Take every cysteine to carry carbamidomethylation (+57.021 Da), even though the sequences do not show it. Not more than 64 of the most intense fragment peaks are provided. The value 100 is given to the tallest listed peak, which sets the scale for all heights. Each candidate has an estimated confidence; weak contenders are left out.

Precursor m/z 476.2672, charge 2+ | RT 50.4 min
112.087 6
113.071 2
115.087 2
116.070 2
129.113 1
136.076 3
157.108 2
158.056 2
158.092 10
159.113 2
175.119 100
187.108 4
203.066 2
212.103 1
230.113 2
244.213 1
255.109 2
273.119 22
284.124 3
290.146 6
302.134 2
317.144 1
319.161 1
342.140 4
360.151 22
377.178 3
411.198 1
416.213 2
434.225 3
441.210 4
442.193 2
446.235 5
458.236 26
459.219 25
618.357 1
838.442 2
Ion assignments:
- 175.12: y1
- 158.09: y1-NH3
- 112.09: immonium R-NH3
- 187.11: internal-SV
- 136.08: immonium Y
- 838.44: y8
- 159.11: internal-SV-CO
- 157.11: y1-H2O
- 618.36: y6
- 129.11: immonium R
Call: IGYSVSLGR [90%]
Mods: none; Explained intensity: 47%; Bond coverage: 3 of 8; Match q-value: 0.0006; Neutral mass: 950.520 Da; Order not fixed by the main ion series: G2-Y3, S4-G8

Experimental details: Derived from Entamoeba histolytica HM-1:IMSS. DSP crosslinking, anti-HA agarose immunoprecipitation, HA-peptide elution; SP3 cleanup, reduction/alkylation, on-bead trypsin digestion; nanoLC C18 reverse-phase, Orbitrap Fusion Lumos DDA with HCD; Mascot/Scaffold search. Sample details: strain: HM-1:IMSS; material: trophozoites; genotype: empty vector (pEhEx-HA mock); treatment: DSP crosslinking; medium: BIS medium; extract: anti-HA co-immunoprecipitation eluate. Cleavage enzyme: trypsin. The data come from Orbitrap Fusion Lumos.